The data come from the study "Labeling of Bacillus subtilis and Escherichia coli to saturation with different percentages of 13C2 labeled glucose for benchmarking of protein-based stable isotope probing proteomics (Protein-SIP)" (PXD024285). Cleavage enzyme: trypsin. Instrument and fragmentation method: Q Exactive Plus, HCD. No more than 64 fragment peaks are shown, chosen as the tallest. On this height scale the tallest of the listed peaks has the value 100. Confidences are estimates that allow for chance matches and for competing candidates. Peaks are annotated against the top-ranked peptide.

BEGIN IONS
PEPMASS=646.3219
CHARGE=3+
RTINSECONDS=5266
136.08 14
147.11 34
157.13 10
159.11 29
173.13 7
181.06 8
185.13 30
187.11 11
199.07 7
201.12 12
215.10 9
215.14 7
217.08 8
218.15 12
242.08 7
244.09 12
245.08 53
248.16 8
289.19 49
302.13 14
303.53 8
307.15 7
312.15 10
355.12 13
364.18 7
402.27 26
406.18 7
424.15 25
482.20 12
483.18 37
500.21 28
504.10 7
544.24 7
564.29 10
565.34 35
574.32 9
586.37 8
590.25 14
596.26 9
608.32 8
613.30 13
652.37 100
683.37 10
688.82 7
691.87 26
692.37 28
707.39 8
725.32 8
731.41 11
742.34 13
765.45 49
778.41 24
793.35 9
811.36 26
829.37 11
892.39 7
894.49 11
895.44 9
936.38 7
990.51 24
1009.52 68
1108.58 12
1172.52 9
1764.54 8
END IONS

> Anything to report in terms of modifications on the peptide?
Nope.

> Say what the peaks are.
652.37 y_6
1009.52 y_9
245.08 DE internal
765.45 y_7
289.19 y_3
483.18 b_4-NH3
565.34 y_5
147.11 y_1
185.13 IA internal
159.11 SV-CO internal
500.21 b_4
402.27 y_4
811.36 b_7-H2O
136.08 imm(Y)
302.13 SVD internal
742.34 b_6
613.30 b_5
218.15 y_2
201.12 y_2-NH3
482.20 b_4-H2O
1108.58 y_10
187.11 SV internal
894.49 y_8
829.37 b_7
157.13 IA-CO internal
215.10 VD internal
596.26 b_5-NH3
1172.52 b_10
217.08 ES internal
725.32 b_6-NH3
199.07 ES-H2O internal

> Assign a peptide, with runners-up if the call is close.
#1 QQNELESVDELSYIAAK, 99%

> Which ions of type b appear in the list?
b4, b5, b6, b7 and b10.

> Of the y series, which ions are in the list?
y1, y2, y3, y4, y5, y6, y7, y8, y9 and y10.